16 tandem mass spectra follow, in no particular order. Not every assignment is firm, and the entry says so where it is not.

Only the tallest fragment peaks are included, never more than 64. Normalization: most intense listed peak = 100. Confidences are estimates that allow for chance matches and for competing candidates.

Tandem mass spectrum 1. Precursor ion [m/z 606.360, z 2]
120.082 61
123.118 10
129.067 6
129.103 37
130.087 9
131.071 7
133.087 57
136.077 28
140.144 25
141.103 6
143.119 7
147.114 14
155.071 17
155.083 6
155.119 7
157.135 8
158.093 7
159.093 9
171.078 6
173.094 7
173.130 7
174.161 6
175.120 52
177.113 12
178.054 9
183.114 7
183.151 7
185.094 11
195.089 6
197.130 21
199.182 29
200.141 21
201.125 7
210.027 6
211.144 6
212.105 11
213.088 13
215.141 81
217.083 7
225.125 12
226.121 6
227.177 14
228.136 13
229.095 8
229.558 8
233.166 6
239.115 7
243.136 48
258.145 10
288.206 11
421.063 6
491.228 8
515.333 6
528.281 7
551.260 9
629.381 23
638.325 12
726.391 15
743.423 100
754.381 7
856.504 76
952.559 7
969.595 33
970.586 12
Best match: ELLLNNNLLR [high]
Matched intensity: 50%
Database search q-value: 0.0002
Species: Homo sapiens
Fragment annotation: 743.423 is y6, 215.141 is a2, 856.504 is y7, 175.120 is y1, 243.136 is b2, 969.595 is y8, 199.182 is internal-LL-CO, 629.381 is y5, 200.141 is internal-LN-CO, 726.391 is y6-NH3, 227.177 is internal-LL, 228.136 is internal-LN, 225.125 is b2-H2O, 288.206 is y2, 229.095 is internal-NN, 158.093 is y1-NH3, 952.559 is y8-NH3, 515.333 is y4

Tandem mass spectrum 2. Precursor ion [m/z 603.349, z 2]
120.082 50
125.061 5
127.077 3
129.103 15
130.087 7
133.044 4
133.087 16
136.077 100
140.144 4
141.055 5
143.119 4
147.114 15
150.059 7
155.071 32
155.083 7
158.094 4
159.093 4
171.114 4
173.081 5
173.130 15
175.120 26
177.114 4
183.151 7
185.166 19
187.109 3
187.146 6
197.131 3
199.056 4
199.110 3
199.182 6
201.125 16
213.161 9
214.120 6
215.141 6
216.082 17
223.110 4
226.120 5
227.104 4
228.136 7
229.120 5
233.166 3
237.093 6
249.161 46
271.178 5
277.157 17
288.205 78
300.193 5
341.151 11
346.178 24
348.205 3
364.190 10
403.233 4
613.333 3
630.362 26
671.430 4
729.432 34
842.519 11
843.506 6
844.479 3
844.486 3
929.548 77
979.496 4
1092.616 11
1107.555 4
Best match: LYSLVNLDLR [high]
Matched intensity: 64%
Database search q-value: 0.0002
Species: Homo sapiens
Fragment annotation: 136.077 is imm(Y), 288.205 is y2, 929.548 is y8, 249.161 is a2, 729.432 is y6, 630.362 is y5, 175.120 is y1, 346.178 is b3-H2O, 185.166 is internal-LV-CO, 277.157 is b2, 201.125 is internal-SL, 173.130 is internal-SL-CO, 1092.616 is y9, 842.519 is y7, 364.190 is b3, 213.161 is internal-LV, 228.136 is internal-NL, 214.120 is internal-VN, 271.178 is y2-NH3, 300.193 is internal-SLV, 229.120 is internal-LD, 158.094 is y1-NH3, 403.233 is y3, 613.333 is y5-NH3

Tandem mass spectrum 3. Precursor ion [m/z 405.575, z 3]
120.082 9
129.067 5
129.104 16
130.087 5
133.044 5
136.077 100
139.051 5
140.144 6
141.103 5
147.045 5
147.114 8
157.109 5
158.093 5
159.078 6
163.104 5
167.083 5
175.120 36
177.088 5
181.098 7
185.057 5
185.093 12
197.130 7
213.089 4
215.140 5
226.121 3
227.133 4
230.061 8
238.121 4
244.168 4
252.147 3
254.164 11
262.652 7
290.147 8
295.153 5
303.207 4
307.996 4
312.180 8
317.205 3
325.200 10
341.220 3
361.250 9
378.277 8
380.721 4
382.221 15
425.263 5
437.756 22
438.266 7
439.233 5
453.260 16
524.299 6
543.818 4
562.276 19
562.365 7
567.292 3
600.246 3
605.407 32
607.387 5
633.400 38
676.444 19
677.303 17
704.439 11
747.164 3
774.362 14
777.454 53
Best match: RRPGPGPGVPPK [fairly high]
Matched intensity: 9%
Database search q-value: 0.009
Species: Homo sapiens
Fragment annotation: 437.756 is b9²⁺, 129.104 is y1-H2O, 147.114 is y1, 130.087 is y1-NH3, 157.109 is b2²⁺, 244.168 is y2, 341.220 is y3

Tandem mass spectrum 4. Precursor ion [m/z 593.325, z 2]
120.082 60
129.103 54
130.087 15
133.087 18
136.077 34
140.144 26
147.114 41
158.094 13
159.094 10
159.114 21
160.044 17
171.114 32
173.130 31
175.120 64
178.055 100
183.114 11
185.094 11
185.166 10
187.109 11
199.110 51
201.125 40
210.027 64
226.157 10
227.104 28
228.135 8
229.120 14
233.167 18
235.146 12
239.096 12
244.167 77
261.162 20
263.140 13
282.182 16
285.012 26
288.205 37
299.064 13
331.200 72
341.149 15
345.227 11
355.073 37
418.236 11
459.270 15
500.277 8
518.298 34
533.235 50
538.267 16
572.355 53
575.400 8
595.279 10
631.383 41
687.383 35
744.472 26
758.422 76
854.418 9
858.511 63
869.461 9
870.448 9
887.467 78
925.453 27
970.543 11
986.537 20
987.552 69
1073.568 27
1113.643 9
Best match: TPENLITEIR [high]
Matched intensity: 23%
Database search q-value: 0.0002
Species: Homo sapiens
Fragment annotation: 987.552 is y8, 175.120 is y1, 858.511 is y7, 199.110 is b2, 631.383 is y5, 288.205 is y2, 518.298 is y4, 171.114 is a2, 744.472 is y6, 341.149 is internal-PEN, 158.094 is y1-NH3

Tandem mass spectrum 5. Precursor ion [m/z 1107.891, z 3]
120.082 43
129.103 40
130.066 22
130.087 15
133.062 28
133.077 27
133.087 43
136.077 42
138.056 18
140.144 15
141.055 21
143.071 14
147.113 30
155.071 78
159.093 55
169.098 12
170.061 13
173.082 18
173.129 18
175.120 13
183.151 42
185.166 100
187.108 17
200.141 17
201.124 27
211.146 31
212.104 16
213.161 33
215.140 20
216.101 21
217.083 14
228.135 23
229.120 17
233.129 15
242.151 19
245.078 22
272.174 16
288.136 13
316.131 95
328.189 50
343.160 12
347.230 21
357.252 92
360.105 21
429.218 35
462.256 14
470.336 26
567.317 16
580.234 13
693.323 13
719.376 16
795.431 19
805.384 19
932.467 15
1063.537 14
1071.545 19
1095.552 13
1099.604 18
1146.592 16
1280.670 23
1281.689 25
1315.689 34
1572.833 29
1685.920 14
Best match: VLDEDSDGISPEEHLLSGITDLC(cam)LQDLPLK [fairly high]
Matched intensity: 29%
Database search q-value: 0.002
Species: Homo sapiens
Fragment annotation: 185.166 is a2, 357.252 is y3, 328.189 is b3, 129.103 is y1-H2O, 1315.689 is y11, 213.161 is b2, 147.113 is y1, 1572.833 is y14, 470.336 is y4, 360.105 is internal-DED, 719.376 is internal-PEEHLL, 130.087 is y1-NH3, 1685.920 is y15

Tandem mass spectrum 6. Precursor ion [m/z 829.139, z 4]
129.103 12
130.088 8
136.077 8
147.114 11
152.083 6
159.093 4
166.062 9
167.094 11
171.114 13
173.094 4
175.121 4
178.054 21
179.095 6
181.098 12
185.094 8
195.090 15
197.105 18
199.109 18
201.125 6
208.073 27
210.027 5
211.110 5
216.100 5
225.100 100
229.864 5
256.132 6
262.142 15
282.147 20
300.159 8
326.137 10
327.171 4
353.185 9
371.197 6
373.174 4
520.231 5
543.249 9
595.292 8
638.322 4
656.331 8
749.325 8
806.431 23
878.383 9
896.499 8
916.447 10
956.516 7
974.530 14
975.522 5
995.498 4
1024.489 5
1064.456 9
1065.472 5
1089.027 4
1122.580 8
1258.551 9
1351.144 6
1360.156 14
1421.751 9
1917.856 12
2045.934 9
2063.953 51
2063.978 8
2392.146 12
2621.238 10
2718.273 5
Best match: SHPTTAPTETNIPQRPTPEGHWETQEEDK [fairly high]
Matched intensity: 62%
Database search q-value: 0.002
Species: Homo sapiens
Fragment annotation: 225.100 is b2, 2063.953 is y17, 282.147 is internal-PTT-H2O, 199.109 is internal-PT, 197.105 is a2, 262.142 is y2, 195.090 is internal-GH, 1360.156 is y23²⁺, 171.114 is internal-PT-CO, 181.098 is internal-PT-H2O, 2392.146 is y20, 129.103 is y1-H2O, 147.114 is y1, 167.094 is internal-GH-CO, 543.249 is internal-PTETN, 1064.456 is y8, 2045.934 is y17-H2O, 1258.551 is y10, 878.383 is y7, 749.325 is y6, 595.292 is b6, 656.331 is internal-PTETNI, 300.159 is internal-PTT, 130.088 is y1-NH3, 371.197 is internal-PTTA, 1351.144 is y23-H2O²⁺, 520.231 is y4, 216.100 is internal-TN, 373.174 is y3-H2O, 173.094 is internal-TA, 1089.027 is y18²⁺, 159.093 is imm(W)

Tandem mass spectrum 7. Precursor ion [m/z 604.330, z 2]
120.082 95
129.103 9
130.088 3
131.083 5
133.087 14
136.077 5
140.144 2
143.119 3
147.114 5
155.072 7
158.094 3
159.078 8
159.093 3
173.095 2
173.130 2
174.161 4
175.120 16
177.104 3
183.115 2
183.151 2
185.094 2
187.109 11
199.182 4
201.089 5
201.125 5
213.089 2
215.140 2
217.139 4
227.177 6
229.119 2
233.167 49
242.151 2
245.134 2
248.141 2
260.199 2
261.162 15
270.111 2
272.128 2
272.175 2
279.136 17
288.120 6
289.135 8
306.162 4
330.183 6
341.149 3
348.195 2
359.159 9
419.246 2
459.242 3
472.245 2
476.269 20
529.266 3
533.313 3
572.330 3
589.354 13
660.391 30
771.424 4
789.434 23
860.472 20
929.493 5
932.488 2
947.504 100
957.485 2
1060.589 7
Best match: FLSAEAIGIMR [high]
Matched intensity: 79%
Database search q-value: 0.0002
Species: Homo sapiens
Fragment annotation: 947.504 is y9, 120.082 is imm(F), 233.167 is a2, 660.391 is y6, 789.434 is y7, 476.269 is y4, 860.472 is y8, 175.120 is y1, 261.162 is b2, 589.354 is y5, 359.159 is internal-SAEA, 289.135 is y2-NH3, 159.078 is internal-SA, 1060.589 is y10, 288.120 is internal-SAE, 330.183 is b3-H2O, 201.089 is internal-AE, 201.125 is internal-LS, 131.083 is internal-SA-CO, 929.493 is y9-H2O, 217.139 is internal-IM-CO, 306.162 is y2, 771.424 is y7-H2O, 459.242 is y4-NH3, 158.094 is y1-NH3, 572.330 is y5-NH3, 183.115 is internal-LS-H2O, 348.195 is b3, 272.128 is internal-AEA, 270.111 is internal-SAE-H2O, 242.151 is internal-AIG, 173.095 is internal-AE-CO, 419.246 is y3, 173.130 is internal-LS-CO, 245.134 is internal-IM

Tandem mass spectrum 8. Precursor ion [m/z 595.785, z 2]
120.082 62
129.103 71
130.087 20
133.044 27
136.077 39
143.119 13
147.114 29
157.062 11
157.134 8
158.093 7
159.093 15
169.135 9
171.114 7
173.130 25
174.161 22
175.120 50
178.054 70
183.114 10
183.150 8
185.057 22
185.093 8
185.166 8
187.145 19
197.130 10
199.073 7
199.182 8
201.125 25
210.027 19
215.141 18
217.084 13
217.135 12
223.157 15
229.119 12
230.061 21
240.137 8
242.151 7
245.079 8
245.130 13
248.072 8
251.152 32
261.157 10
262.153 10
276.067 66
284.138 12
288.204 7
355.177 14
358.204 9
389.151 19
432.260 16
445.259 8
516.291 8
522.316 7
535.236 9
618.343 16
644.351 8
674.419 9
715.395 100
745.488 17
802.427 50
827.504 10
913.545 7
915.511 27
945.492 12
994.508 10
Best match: C(cam)DLSPWAVSR [high]
Matched intensity: 36%
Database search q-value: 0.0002
Species: Homo sapiens
Fragment annotation: 715.395 is y6, 276.067 is b2, 802.427 is y7, 175.120 is y1, 133.044 is a1, 915.511 is y8, 389.151 is b3, 432.260 is y4, 618.343 is y5, 159.093 is imm(W), 355.177 is internal-PWA, 245.130 is y2-NH3, 262.153 is y2, 358.204 is y6²⁺, 248.072 is a2, 158.093 is y1-NH3

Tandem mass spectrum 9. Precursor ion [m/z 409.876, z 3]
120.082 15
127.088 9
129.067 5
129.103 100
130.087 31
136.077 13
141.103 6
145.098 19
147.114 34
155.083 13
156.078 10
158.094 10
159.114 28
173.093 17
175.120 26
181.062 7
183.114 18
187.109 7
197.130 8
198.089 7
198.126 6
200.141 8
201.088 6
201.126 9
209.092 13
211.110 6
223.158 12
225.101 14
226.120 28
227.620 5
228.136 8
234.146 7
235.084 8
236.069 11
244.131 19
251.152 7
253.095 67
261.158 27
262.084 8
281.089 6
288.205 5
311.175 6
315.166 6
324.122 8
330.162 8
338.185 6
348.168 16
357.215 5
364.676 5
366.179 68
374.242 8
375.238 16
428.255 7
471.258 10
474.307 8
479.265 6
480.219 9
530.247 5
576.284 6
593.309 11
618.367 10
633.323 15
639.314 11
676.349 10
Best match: LDHINM(ox)NLNK [high]
Matched intensity: 40%
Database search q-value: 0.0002
Species: Homo sapiens
Fragment annotation: 129.103 is y1-H2O, 366.179 is b3, 147.114 is y1, 130.087 is y1-NH3, 261.158 is y2, 244.131 is y2-NH3, 348.168 is b3-H2O, 593.309 is b5, 676.349 is b6-CH4SO, 471.258 is y4-NH3, 201.126 is a2, 374.242 is y3, 338.185 is a3, 576.284 is b5-NH3, 211.110 is b2-H2O, 479.265 is b4, 357.215 is y3-NH3

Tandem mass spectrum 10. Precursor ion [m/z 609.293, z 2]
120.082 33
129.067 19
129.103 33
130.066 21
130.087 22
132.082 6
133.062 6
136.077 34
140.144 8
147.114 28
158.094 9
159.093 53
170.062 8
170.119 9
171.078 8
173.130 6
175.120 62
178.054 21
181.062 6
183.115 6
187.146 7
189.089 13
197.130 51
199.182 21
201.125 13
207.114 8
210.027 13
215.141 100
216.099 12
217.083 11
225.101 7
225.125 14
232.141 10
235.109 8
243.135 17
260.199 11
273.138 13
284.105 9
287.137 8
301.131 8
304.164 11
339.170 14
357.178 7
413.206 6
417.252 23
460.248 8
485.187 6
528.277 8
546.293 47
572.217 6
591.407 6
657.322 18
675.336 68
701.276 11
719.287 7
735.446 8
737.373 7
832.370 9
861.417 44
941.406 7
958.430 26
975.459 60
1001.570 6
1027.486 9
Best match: EINWEELER [high]
Matched intensity: 52%
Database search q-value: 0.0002
Species: Homo sapiens
Fragment annotation: 215.141 is a2, 675.336 is y5, 175.120 is y1, 975.459 is y7, 159.093 is imm(W), 546.293 is y4, 861.417 is y6, 958.430 is y7-NH3, 417.252 is y3, 657.322 is y5-H2O, 243.135 is b2, 225.125 is b2-H2O, 339.170 is b3-H2O, 273.138 is internal-NW-CO, 304.164 is y2, 158.094 is y1-NH3, 528.277 is y4-H2O, 301.131 is internal-NW, 287.137 is y2-NH3, 357.178 is b3

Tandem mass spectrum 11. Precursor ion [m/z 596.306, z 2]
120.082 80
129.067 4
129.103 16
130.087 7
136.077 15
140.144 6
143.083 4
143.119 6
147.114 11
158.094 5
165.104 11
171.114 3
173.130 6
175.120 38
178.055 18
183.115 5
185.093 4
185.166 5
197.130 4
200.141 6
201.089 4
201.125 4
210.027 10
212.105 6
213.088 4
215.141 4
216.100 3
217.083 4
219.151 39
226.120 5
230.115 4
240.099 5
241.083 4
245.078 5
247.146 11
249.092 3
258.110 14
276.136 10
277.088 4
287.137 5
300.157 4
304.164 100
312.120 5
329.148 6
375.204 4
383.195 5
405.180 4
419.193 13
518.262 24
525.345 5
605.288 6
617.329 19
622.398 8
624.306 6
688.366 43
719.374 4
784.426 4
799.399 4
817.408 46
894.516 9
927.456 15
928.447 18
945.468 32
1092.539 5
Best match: VFQEAVVDER [high]
Matched intensity: 72%
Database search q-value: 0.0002
Species: Homo sapiens
Fragment annotation: 304.164 is y2, 120.082 is imm(F), 817.408 is y7, 688.366 is y6, 219.151 is a2, 175.120 is y1, 945.468 is y8, 518.262 is y4, 617.329 is y5, 928.447 is y8-NH3, 927.456 is y8-H2O, 258.110 is internal-QE, 419.193 is y3, 247.146 is b2, 276.136 is internal-FQ, 329.148 is internal-QEA, 143.119 is internal-AV-CO, 1092.539 is y9, 158.094 is y1-NH3, 240.099 is internal-QE-H2O, 287.137 is y2-NH3, 245.078 is internal-DE, 201.089 is internal-EA, 300.157 is internal-EAV, 230.115 is internal-QE-CO, 217.083 is internal-DE-CO, 405.180 is internal-FQE, 375.204 is b3, 799.399 is y7-H2O, 171.114 is internal-AV

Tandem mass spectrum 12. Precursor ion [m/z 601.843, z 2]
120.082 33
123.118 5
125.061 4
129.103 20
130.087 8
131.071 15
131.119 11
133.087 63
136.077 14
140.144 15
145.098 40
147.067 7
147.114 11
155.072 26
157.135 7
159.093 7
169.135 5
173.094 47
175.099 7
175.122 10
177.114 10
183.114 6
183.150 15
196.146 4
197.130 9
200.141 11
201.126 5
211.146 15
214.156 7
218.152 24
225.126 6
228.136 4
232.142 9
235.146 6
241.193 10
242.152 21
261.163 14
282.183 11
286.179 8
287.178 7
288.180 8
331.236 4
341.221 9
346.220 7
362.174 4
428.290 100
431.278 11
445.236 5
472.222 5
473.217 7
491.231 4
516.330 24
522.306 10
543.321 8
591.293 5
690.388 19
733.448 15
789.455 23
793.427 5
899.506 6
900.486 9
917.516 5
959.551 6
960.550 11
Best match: TALQVFDPLAK [high]
Matched intensity: 54%
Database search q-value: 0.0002
Species: Homo sapiens
Fragment annotation: 428.290 is y4, 173.094 is b2, 145.098 is a2, 120.082 is imm(F), 218.152 is y2, 789.455 is y7, 242.152 is internal-LQ, 129.103 is y1-H2O, 690.388 is y6, 211.146 is internal-PL, 183.150 is internal-PL-CO, 200.141 is y2-H2O, 282.183 is internal-PLA, 147.114 is y1, 341.221 is internal-LQV, 900.486 is y8-NH3, 286.179 is b3, 130.087 is y1-NH3, 543.321 is y5, 214.156 is internal-LQ-CO, 899.506 is y8-H2O, 917.516 is y8, 201.126 is y2-NH3, 228.136 is internal-QV, 362.174 is internal-VFD, 331.236 is y3

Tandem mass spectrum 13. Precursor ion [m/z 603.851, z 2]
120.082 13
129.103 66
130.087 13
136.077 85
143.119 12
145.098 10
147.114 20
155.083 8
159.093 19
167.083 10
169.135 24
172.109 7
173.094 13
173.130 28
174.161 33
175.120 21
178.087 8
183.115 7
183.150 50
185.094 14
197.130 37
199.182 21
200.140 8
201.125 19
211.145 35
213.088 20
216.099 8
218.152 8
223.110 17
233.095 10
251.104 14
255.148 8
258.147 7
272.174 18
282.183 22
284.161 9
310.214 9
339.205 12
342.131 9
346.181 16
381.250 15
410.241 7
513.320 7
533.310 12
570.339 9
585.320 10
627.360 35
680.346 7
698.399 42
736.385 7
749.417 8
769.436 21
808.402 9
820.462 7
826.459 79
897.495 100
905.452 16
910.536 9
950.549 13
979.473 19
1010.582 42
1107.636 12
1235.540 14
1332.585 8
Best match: VPEERKPVPR [fairly high]
Matched intensity: 13%
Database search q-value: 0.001
Species: Homo sapiens
Fragment annotation: 1010.582 is y8, 197.130 is b2, 169.135 is a2, 175.120 is y1, 272.174 is y2, 1107.636 is y9, 255.148 is y2-NH3

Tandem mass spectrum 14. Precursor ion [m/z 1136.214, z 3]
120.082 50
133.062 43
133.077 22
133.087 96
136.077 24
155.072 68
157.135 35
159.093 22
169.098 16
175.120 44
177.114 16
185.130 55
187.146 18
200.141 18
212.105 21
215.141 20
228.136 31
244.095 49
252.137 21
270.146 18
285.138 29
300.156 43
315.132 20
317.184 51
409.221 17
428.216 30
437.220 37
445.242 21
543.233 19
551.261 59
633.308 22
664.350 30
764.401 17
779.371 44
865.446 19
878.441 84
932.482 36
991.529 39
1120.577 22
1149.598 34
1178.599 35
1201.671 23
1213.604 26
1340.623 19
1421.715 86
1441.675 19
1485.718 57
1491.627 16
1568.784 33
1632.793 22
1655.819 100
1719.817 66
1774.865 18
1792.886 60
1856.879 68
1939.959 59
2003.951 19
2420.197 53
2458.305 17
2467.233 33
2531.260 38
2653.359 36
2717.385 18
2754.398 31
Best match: LADQC(cam)TGLQGFLVFHSFGGGTGSGFTSLLM(ox)ER [fairly high]
Matched intensity: 45%
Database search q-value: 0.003
Fragment annotation: 1655.819 is y17-CH4SO, 1421.715 is y15-CH4SO, 1856.879 is y18, 1719.817 is y17, 1792.886 is y18-CH4SO, 1939.959 is y19-CH4SO, 1485.718 is y15, 185.130 is b2, 2420.197 is y23, 120.082 is imm(F), 175.120 is y1, 300.156 is b3, 2531.260 is y24-NH3, 157.135 is a2, 1149.598 is y11-CH4SO, 1568.784 is y16-CH4SO, 428.216 is b4, 1213.604 is y11, 1632.793 is y16, 315.132 is internal-ADQ, 2003.951 is y19, 865.446 is y7, 1774.865 is b16, 764.401 is y6

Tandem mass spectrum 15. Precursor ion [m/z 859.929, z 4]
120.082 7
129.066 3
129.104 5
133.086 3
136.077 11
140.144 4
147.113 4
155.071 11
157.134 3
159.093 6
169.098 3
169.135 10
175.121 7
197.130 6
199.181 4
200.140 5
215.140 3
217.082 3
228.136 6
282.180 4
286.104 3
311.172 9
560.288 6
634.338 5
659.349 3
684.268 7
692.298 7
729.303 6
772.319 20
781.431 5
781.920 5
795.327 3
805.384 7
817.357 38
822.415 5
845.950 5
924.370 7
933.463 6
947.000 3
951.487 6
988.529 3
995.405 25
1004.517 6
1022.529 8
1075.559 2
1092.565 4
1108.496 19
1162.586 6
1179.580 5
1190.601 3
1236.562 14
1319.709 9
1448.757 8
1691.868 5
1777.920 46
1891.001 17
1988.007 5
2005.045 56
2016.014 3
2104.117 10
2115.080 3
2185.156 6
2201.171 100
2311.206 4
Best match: SSEPEHQEALQPVNLSELESIVTERPQFSR [high]
Matched intensity: 64%
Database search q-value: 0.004
Species: Homo sapiens
Fragment annotation: 2201.171 is y19, 2005.045 is y17, 1777.920 is y15, 995.405 is b9, 1108.496 is b10, 1891.001 is y16, 1236.562 is b11, 2104.117 is y18, 169.135 is internal-PV-CO, 1319.709 is y11, 311.172 is internal-PVN, 1448.757 is y12, 120.082 is imm(F), 924.370 is b8, 175.121 is y1, 197.130 is internal-PV, 560.288 is y9²⁺, 228.136 is internal-NL, 1988.007 is y17-NH3, 634.338 is y5, 845.950 is y14²⁺, 781.431 is y13²⁺, 200.140 is internal-NL-CO, 2311.206 is y20-H2O, 1092.565 is y19-NH3²⁺, 217.082 is internal-SE, 795.327 is b7, 286.104 is b3-H2O

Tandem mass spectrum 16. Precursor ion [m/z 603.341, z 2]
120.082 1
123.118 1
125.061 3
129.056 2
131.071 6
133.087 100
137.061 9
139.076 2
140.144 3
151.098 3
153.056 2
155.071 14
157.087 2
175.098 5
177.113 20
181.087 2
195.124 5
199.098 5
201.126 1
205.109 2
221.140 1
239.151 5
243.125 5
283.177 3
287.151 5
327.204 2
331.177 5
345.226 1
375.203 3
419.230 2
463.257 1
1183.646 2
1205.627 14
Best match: unknown

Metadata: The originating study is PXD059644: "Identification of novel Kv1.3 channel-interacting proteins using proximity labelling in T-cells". This one is from Homo sapiens. The enzyme used for digestion was trypsin. Source instrument: Q Exactive. Note that fragments of known charge are reported as if singly charged.